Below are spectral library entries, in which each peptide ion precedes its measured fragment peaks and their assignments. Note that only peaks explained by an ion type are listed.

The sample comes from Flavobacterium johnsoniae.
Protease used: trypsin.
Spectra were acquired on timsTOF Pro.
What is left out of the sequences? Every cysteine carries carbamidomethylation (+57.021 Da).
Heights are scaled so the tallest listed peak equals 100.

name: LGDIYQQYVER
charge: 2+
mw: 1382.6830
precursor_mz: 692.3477
masses: [286.140,385.224,403.228,449.202,566.293,607.298,683.344,690.348,694.346,804.386,805.378,818.418,822.412,967.455,985.470]
heights: [43.5,6.8,29.1,11.3,75.4,6.7,8.2,14.3,62.3,17.5,8.8,7.7,72.9,6.5,100.0]
ion: ["b3","y3-H2O","y3","GDIY internal","y4","y9++","parent-H2O++","b6","y5","y6-H2O","y6-NH3","b7","y6","y7-H2O","y7"]
Estimated confidence: confident, 99%

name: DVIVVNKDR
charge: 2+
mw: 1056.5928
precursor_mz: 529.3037
masses: [215.101,316.178,418.241,422.255,520.301,614.331,631.352,713.397,730.420,843.505,1057.597]
heights: [3.9,5.1,4.0,12.3,10.1,2.6,93.9,4.6,100.0,33.7,46.9]
ion: ["b2","y5++","y3","y7++","parent-H2O++","y5-NH3","y5","y6-NH3","y6","y7","parent"]
Estimated confidence: confident, 99%